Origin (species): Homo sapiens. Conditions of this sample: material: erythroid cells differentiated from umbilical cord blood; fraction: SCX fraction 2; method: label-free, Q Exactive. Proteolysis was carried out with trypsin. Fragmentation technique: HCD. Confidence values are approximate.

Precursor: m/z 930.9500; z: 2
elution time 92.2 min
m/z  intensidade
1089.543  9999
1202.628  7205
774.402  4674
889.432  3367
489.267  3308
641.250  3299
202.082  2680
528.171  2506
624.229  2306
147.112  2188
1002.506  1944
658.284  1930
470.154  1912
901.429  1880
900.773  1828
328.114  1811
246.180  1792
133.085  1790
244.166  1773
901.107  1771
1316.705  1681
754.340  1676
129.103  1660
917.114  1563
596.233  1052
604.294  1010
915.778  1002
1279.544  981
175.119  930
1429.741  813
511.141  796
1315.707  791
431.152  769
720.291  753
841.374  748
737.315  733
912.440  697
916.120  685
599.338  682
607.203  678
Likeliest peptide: NSDNNLLSLDGLDNEVK at M+1
Posterior probability: 0.90
PTMs: none | Chemical formula: C76H126N22O32 | Bonds covered: 12 of 16 | From protein: Trafficking protein particle complex subunit 8 (TRAPPC8, Q9Y2L5) | Position in protein: 272-288 | Taxon: Homo sapiens | Neutral mass: 1859.885 Da (M+1 peak)
Explained peaks: y1 (147.112); y2 (246.180); y4 (489.267); y5 (604.294); y7 (774.402); y8 (889.432); y9 (1002.506); y10 (1089.543); y11 (1202.628); y12 (1315.707); y13 (1429.741); b2 (202.082); b4 (431.152); b6 (658.284); y1-H2O (129.103); b5-NH3 (528.171); b6-NH3 (641.250); b7-NH3 (754.340); b8-NH3 (841.374); y12 iso1 (1316.705)